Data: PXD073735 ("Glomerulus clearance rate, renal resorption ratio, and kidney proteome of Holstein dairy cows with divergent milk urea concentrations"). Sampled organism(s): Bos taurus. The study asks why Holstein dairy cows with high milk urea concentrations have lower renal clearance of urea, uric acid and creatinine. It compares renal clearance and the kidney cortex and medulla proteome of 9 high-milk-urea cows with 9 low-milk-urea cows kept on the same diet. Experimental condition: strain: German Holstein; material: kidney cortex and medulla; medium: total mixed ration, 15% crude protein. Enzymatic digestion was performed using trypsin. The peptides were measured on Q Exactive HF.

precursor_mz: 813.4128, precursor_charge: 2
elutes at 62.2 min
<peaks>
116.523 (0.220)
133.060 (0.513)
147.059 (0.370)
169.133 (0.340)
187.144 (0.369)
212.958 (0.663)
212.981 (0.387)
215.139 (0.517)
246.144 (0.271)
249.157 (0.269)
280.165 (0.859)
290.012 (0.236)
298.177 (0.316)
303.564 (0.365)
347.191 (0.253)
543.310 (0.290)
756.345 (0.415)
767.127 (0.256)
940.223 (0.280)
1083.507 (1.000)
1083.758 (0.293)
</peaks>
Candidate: YIC(pam)PHAPVMPVTLN (confidence 0.90)
Modified residues: propionamide on C3
Molecular formula: C74H116N18O19S2
Calculated monoisotopic mass: 1624.8106 Da
Precursor mass error: +0.3 ppm
Cleavages seen: 5 of 13
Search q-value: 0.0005
Peptide ends: one end was not made by the enzyme
Order not fixed by the main ion series: Y1-A6, P7-M9, P10-V11
Ions assigned: [(1083.51, "b9"), (280.17, "int PVT-H2O"), (133.06, "y1"), (756.35, "b6"), (298.18, "int PVT"), (543.31, "y5"), (246.14, "y2"), (249.16, "a2"), (347.19, "y3")]